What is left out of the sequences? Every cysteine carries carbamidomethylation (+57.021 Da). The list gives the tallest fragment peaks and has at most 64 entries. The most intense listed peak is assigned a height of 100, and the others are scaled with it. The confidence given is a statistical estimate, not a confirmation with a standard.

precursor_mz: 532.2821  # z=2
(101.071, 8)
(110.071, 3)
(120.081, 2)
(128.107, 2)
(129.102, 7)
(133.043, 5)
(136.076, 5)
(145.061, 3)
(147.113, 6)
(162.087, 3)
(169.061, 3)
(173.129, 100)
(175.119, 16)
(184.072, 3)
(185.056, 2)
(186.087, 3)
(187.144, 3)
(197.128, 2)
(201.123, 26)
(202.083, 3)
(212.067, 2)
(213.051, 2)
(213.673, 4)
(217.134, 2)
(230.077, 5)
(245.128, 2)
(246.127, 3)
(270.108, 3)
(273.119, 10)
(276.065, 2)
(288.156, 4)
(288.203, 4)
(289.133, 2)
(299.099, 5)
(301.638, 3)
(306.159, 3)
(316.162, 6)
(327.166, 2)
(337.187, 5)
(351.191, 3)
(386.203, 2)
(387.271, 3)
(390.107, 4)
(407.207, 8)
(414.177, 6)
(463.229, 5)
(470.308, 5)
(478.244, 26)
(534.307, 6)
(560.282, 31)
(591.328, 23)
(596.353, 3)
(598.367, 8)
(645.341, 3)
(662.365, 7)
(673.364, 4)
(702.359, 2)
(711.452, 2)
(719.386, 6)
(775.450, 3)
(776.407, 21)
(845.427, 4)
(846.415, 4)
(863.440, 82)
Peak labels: y(1)+ +R (175.119), y(2)+ +M (306.159), y(3)+ +T (407.207), y(4)+ +A (478.244), y(5)+ +I (591.328), y(6)+ +Q (719.386), y(7)+ +G (776.407), y(8)+ +S (863.440), b(2)+ +SL (201.123), b(3)+ +S (288.156), y(2)-NH3+ (289.133), y(6)-NH3+ (702.359), y(6)-H2O++ (351.191), y(8)-H2O+ (845.427), y(8)-NH3+ (846.415), b(4)-H2O+ (327.166), a(2)+ (173.129), SG internal (145.061), GQ internal (186.087), SGQ internal (273.119), LSGQ internal (386.203), Q immonium (101.071)
Best candidate: SLSGQIATMR
Probability correct: 0.99
Modifications: none
Formula: C43H78N14O15S
Theoretical neutral mass: 1062.5492 Da
Error: +0.4 ppm
Bond coverage: 8 of 9
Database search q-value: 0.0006
Measured neutral mass: 1062.550 Da
Order taken from the database: S1-L2

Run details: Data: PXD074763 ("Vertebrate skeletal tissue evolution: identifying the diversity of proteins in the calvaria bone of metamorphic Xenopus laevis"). Species sampled: Xenopus laevis. Sample conditions: material: calvaria bone (frontoparietal); time: stage NF60 (metamorphic tadpole). Digest: trypsin. Mass spectrometer Q Exactive HF-X, fragmentation HCD.